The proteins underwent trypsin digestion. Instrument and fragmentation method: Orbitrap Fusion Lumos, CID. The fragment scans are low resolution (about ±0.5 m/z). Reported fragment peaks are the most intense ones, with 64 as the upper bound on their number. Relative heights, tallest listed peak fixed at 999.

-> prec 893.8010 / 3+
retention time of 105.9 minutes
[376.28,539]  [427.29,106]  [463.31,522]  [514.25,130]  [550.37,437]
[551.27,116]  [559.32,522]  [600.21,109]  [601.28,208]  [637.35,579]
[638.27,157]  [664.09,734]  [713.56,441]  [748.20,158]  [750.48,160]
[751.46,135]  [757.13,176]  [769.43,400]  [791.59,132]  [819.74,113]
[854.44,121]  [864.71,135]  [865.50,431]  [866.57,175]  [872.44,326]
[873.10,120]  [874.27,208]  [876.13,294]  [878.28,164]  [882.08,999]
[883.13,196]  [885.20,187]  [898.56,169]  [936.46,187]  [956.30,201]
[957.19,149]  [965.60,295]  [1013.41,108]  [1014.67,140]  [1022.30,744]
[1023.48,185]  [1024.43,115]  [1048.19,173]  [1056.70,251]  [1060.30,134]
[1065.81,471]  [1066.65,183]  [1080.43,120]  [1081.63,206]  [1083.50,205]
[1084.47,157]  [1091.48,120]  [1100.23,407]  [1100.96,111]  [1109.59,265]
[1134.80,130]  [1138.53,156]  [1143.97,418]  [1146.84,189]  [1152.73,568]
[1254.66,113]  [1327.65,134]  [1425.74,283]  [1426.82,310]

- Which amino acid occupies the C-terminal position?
  Lysine (K).

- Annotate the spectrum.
  376.28 = y1; 463.31 = y2; 550.37 = y3; 551.27 = y3 isotope; 559.32 = b3; 637.35 = y4; 638.27 = y4 isotope; 713.56 = b10 2+; 750.48 = y5; 757.13 = b11 2+; 769.43 = b5; 791.59 = b12-H2O 2+; 865.50 = y6; 866.57 = y6 isotope; 872.44 = b14 2+; 936.46 = y7; 965.60 = b16 2+; 1022.30 = b17 2+; 1056.70 = b18-H2O 2+; 1065.81 = b18 2+; 1080.43 = y9; 1083.50 = b7; 1084.47 = b7 isotope; 1100.23 = b19-H2O 2+; 1152.73 = b20 2+; 1254.66 = y11; 1425.74 = b10; 1426.82 = b10 isotope

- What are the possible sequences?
  (+229.16)-TDLPIQWNEVSSGSADLSSSK(+229.16) 0.99

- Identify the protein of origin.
  Transcriptional activator GLI3 (GLI3, P10071), residues 1156 to 1176.

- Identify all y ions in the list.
  y1, y2, y3, y4, y5, y6, y7, y9 and y11.

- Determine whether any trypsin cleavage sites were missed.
  No.